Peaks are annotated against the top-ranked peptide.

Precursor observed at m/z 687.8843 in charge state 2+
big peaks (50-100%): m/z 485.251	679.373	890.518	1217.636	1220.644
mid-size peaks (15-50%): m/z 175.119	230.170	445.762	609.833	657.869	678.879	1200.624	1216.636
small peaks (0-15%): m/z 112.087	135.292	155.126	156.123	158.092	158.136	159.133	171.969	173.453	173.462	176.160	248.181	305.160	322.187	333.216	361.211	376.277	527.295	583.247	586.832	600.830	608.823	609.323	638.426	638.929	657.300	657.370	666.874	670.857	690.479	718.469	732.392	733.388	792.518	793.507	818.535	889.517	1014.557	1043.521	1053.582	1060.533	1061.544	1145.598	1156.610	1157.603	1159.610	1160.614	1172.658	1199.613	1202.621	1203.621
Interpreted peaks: 112.087 (immonium R-NH3); 158.092 (y1-NH3); 175.119 (y1); 230.170 (whole tag); 305.160 (y2-NH3); 322.187 (y2); 333.216 (a1); 361.211 (b1); 445.762 (b4^2+); 485.251 (y3); 527.295 (b5^2+); 583.247 (y4-NH3); 600.830 (b6^2+); 657.300 (y5); 678.879 (parent-H2O^2+); 679.373 (parent-NH3^2+); 690.479 (a2); 718.469 (b2); 890.518 (b4); 1014.557 (y6); 1053.582 (b5)
Candidate sequences: {"[TMT6plex]-MK[TMT6plex]GDYFR": "98%"}
PTMs: a TMT 6/10/11-plex tag on the N-terminus and a TMT 6/10/11-plex tag on K2; Explained intensity: 50%; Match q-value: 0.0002; Stretches of unproven order: G3-D4

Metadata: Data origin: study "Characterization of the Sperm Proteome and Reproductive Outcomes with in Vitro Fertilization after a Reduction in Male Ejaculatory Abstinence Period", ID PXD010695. Taxon: Homo sapiens. Sample details: material: sperm from semen; clinical group: normal. The protease here was trypsin. Recorded with HCD fragmentation (instrument: Orbitrap Fusion).